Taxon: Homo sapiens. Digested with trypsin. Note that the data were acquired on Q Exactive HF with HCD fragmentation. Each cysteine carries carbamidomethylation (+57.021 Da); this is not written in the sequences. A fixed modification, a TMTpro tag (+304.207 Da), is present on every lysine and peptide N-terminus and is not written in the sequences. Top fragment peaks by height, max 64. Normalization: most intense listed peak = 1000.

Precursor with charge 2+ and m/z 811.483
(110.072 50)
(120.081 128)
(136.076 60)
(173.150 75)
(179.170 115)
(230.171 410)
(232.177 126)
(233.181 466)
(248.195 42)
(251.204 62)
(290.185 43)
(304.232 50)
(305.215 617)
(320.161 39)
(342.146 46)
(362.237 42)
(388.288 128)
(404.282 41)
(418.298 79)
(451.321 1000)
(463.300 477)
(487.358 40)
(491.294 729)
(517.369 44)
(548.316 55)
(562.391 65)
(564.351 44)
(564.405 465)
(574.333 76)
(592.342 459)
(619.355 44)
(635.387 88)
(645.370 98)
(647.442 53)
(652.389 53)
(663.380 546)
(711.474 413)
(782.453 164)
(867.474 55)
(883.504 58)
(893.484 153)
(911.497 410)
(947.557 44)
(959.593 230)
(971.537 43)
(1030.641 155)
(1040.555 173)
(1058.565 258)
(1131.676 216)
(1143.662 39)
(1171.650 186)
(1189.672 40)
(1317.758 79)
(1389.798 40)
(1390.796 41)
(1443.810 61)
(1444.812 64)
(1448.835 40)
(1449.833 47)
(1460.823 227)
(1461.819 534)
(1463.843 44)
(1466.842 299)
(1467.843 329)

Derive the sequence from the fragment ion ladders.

Since the precursor at m/z 811.483 has charge 2+, its neutral mass is 1620.951 Da.

y series, read from the C-terminus, starting from water plus a proton (19.018):
y1 451.321: +432.303 = K(+304.21)
y2 564.405: +113.084 = L/I
y3 711.474: +147.069 = F
y5 959.593: +248.119 = a gap that may be F + T (this step gives no order)
y7 1131.676: +172.083 = a gap that may be A + T (this step gives no order)
MH+ - last y ion: 490.28 = W with the terminal +304.21

Starting from a proton (1.007), the b series reads from the N-terminus:
b1 491.294: +490.287 = W with the terminal +304.21
b2 592.342: +101.048 = T
b3 663.380: +71.038 = A
b5 911.497: +248.117 = a gap that may be F + T (this step gives no order)
b6 1058.565: +147.068 = F
b7 1171.650: +113.085 = L/I
Step from the final b ion to the whole peptide (MH+ - H2O): 432.30 = K(+304.21)

That gives WTA<248.117>FLK; these steps do not settle the rest. L = Leu or Ile.

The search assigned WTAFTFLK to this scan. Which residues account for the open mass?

The gap of 248.117 is FT, calculated 248.116.
Peptide mass: 1620.952 Da (calculated).

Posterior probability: 99%
Marked peaks:
* 451.321 = y1
* 564.405 = y2
* 711.474 = y3
* 959.593 = y5
* 1131.676 = y7
* 491.294 = b1
* 592.342 = b2
* 663.380 = b3
* 911.497 = b5
* 1058.565 = b6
* 1171.650 = b7
* 574.333 = b2-H2O
* 645.370 = b3-H2O
* 893.484 = b5-H2O
* 1040.555 = b6-H2O
* 463.300 = a1
* 564.351 = a2
* 635.387 = a3
* 883.504 = a5
* 1143.662 = a7
* 320.161 = int(TAF)
* 120.081 = immonium F
* 305.215 = whole tag